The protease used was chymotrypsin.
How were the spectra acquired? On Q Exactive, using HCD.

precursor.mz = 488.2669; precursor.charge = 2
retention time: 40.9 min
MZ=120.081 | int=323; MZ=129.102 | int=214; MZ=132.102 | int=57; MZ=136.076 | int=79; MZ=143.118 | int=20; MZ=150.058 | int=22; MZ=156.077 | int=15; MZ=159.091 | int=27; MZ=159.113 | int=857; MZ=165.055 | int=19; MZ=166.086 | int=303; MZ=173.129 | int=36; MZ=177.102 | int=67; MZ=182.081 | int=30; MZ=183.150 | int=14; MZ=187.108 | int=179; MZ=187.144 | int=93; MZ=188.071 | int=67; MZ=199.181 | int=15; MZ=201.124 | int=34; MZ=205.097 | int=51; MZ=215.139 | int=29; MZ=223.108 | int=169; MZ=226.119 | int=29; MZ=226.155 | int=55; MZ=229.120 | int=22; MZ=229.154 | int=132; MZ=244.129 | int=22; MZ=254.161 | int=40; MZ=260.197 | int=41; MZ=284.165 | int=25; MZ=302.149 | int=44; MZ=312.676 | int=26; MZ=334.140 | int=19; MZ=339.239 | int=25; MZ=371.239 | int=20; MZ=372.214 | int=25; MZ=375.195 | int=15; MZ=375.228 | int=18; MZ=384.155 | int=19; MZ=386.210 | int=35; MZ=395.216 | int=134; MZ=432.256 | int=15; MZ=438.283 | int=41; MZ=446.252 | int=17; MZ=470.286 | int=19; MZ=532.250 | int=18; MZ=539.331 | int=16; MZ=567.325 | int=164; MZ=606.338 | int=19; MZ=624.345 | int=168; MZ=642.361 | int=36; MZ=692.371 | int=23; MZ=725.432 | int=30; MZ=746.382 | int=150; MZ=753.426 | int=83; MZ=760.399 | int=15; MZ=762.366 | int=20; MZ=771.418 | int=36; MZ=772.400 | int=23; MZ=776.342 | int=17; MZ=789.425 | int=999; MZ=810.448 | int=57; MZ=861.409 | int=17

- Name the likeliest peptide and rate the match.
  SVPRLAEGF
Reliability: high

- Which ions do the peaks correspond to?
  120.081 [imm F]; 159.113 [a(2)]; 166.086 [y(1)]; 187.108 [b(2)]; 205.097 [y(2)-H2O]; 223.108 [y(2)]; 254.161 [int PR]; 334.140 [y(3)-H2O]; 386.210 [y(7)-H2O 2+]; 395.216 [y(7) 2+]; 438.283 [int PRLA]; 567.325 [int PRLAE]; 624.345 [int PRLAEG]; 692.371 [y(6)]; 725.432 [a(7)]; 753.426 [b(7)]; 771.418 [y(7)-H2O]; 772.400 [y(7)-NH3]; 789.425 [y(7)]; 810.448 [b(8)]

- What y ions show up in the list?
  y1, y2, y6 and y7.

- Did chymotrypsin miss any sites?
  1, namely after L5.

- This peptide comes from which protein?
  Neugrin (NGRN, Q9NPE2), residues 103 to 111.